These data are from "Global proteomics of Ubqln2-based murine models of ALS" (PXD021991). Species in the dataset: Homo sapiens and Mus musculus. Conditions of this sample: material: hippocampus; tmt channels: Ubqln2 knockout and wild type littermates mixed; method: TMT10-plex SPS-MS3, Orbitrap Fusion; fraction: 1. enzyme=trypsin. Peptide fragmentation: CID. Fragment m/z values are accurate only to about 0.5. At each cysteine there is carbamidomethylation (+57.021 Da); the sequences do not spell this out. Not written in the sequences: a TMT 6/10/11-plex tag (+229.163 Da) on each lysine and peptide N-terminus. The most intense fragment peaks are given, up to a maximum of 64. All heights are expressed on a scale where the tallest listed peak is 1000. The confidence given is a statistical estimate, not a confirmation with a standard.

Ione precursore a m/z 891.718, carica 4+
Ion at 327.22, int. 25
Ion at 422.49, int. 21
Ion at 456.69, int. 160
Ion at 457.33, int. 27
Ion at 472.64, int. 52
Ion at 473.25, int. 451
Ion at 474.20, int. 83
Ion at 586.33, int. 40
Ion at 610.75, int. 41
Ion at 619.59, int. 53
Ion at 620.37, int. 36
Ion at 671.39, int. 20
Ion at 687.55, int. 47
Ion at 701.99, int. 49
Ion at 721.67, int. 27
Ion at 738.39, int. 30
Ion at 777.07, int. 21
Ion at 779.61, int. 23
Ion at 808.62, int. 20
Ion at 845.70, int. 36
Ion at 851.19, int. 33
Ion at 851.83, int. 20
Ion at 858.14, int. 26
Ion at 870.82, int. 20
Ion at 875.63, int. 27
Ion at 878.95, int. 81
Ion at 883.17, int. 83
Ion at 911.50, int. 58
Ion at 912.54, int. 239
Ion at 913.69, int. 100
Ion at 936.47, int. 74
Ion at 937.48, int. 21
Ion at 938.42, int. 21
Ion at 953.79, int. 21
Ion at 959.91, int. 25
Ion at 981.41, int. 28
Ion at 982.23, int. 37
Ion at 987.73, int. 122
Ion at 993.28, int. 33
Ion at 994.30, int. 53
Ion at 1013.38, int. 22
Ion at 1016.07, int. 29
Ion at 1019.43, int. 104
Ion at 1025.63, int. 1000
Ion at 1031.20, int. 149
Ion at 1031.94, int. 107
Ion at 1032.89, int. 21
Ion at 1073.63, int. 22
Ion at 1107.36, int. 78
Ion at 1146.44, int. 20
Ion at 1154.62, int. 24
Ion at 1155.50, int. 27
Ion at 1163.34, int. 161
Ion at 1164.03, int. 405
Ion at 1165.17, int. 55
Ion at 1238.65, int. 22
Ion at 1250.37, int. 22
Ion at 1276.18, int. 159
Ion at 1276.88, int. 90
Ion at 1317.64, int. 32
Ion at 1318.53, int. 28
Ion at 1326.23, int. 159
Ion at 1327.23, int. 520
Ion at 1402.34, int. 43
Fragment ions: 473.25 is y2 +PK, 586.33 is y3 +L, 687.55 is y4 +T, 912.54 is y6 +PQ, 456.69 is y6++, 1238.65 is y10, 671.39 is b5, 1146.44 is b9, 936.47 is b15++, 1164.03 is b19++, 1276.18 is b22++ +PGA, 474.20 is y2 isotope, 913.69 is y6 isotope
Hits:
1. VASLACEGEQQPDTRPEDLPGATPQTLPK [probable, 90%]
Modified residues: only the fixed ones | Formula: C147[13C]8H253N39[15N]2O52S | Share of listed intensity explained: 32% | Cleavages seen: 9 of 28 | From protein: Protein piccolo (Pclo, Q9QYX7) | Location: 1217-1245 | Order taken from the database: V1-A5, C6-E9, Q10-R15, P16-L19, P20-A22, P24-Q25, P28-K29